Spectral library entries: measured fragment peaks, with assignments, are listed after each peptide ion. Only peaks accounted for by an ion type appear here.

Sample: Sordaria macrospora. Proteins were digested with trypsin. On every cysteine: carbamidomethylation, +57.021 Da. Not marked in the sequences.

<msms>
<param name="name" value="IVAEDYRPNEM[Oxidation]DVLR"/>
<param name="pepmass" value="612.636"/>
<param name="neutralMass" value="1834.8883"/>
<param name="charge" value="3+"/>
<mz_values>185.164 780.375 812.375 1308.635 1244.636 213.160 387.271 175.119 712.336 925.476 136.075 776.858 989.467 680.334 744.854 143.118 171.112 201.086</mz_values>
<intensity_values>100.00 96.73 82.28 67.38 67.04 32.93 23.97 15.45 13.75 13.17 12.52 11.89 11.20 9.39 7.90 6.25 4.62 4.31</intensity_values>
<annotation>"a2+" "y13-CH4SO++" "y13++" "y10+" "y10-CH4SO+" "b2+" "y3+" "y1+" "y11++" "y8-CH4SO+" "immonium Y" "y12++" "y8+" "y11-CH4SO++" "y12-CH4SO++" "VA-CO internal" "VA internal" "AE internal"</annotation>
</msms>
Probability: 99%

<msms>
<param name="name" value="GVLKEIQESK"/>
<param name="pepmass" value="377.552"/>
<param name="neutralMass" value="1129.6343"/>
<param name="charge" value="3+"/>
<mz_values>129.102 733.373 86.097 84.081 157.097 234.144 604.333 242.186 345.177 431.236 474.220 487.776 147.113 715.364 491.246 363.187 861.463 101.071 84.045 527.318 130.087 716.344 473.235 422.724 258.108</mz_values>
<intensity_values>100.00 18.90 17.63 11.40 10.32 8.89 6.18 5.65 5.25 5.02 4.97 4.68 4.53 4.31 3.81 3.24 3.09 3.04 2.70 2.50 2.30 2.28 1.95 1.82 1.39</intensity_values>
<annotation>"a2+" "y6+" "immonium L/I" "immonium K-NH3" "b2+" "y2+" "y5+" "a3+" "y3-H2O+" "y7++" "y4-NH3+" "y8++" "y1+" "y6-H2O+" "y4+" "y3+" "y7+" "immonium Q" "immonium E-H2O" "b5+" "y1-NH3+" "y6-NH3+" "y4-H2O+" "y7-NH3++" "QE internal"</annotation>
</msms>
Probability: 99%

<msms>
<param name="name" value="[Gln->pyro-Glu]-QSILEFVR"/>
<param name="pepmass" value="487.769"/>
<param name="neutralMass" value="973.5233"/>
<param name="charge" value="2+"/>
<mz_values>86.097 550.299 421.255 663.382 175.119 243.134 274.187 532.289 312.155 425.240 397.245 294.145 284.160 257.161 215.138 199.180 199.072 404.231 72.081 219.150 227.176 277.119 120.081 158.093 554.287 247.145</mz_values>
<intensity_values>100.00 57.76 49.12 32.52 19.27 10.59 10.49 6.51 6.46 6.05 5.51 5.36 5.08 4.52 3.70 3.29 2.56 2.38 2.31 1.77 1.75 1.71 1.40 1.34 1.20 1.10</intensity_values>
<annotation>"immonium L/I" "y4+" "y3+" "y5+" "y1+" "LE internal" "y2+" "y4-H2O+" "b3+" "b4+" "a4+" "b3-H2O+" "a3+" "y2-NH3+" "LE-CO internal" "IL-CO internal" "b2+" "y3-NH3+" "immonium V" "FV-CO internal" "IL internal" "EF internal" "immonium F" "y1-NH3+" "b5+" "FV internal"</annotation>
</msms>
Probability: 99%

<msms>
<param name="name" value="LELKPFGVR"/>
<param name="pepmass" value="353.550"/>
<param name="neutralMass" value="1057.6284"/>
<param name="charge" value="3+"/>
<mz_values>575.329 86.097 215.138 927.537 84.081 478.276 331.208 288.168 175.119 703.424 243.133 242.186 558.303 102.055 217.133 120.081 401.220 302.149 373.223 158.092 245.128 461.250 314.182 473.279</mz_values>
<intensity_values>100.00 60.60 20.56 13.16 11.46 8.23 6.45 6.06 5.32 5.28 4.98 4.93 3.92 2.80 1.99 1.80 1.53 1.36 1.35 1.30 1.21 1.21 1.14 1.09</intensity_values>
<annotation>"y5+" "immonium L/I" "a2+" "y8-H2O+" "immonium K-NH3" "y4+" "y3+" "y5++" "y1+" "y6+" "b2+" "LK internal" "y5-NH3+" "immonium E" "PF-CO internal" "immonium F" "PFGV internal" "PFG internal" "KPF internal" "y1-NH3+" "PF internal" "y4-NH3+" "y3-NH3+" "y8++"</annotation>
</msms>
Probability: 99%